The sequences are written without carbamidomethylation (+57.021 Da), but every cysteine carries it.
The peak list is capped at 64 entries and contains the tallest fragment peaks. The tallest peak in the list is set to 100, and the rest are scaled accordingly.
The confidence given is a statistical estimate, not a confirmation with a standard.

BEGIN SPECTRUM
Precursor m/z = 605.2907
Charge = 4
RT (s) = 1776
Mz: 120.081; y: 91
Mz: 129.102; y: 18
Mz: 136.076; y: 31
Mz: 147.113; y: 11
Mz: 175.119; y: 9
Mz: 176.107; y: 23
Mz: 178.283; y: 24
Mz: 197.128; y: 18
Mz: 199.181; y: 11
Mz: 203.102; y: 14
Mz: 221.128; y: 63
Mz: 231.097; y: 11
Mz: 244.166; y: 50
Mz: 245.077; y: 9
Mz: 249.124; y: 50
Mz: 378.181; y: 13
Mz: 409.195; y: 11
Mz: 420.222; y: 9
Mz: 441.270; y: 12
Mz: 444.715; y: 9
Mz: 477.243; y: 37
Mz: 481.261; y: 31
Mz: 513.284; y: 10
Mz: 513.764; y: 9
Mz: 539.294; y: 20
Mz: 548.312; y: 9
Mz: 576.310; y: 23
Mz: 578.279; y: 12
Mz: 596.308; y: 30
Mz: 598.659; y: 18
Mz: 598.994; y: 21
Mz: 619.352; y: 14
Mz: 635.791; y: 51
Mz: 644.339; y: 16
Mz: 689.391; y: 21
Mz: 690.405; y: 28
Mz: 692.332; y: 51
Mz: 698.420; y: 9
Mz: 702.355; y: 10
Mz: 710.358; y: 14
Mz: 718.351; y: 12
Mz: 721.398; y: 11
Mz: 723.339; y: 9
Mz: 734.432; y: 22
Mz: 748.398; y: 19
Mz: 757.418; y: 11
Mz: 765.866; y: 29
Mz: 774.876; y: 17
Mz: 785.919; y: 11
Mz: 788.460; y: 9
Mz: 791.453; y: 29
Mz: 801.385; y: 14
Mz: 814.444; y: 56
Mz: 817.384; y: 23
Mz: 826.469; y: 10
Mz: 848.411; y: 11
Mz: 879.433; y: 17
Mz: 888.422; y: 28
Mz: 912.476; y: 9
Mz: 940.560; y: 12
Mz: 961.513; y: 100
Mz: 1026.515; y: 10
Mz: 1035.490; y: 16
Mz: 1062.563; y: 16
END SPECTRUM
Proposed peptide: no peptide assigned
Observed mass: 2417.134 Da
Some peaks fit a peptide that may have been co-isolated: LDKGQIQEIVLVGGSTR, 3+, precursor 605.01. Ions: y1 175.119 | y4 420.222 | y5 477.243 | y6 576.310 | y7 689.391 | y8 788.460 | b8 912.476

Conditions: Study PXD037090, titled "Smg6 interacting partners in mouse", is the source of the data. Sample from Mus musculus. Recorded for this sample: material: chromatoid body from testis; genotype: Smg6 germ-cell conditional knockout (Ngn3-Cre); extract: DDX4 immunoprecipitation (chromatoid body isolation). The enzyme used for digestion was trypsin. Instrument: LTQ Orbitrap Elite; fragmentation: HCD.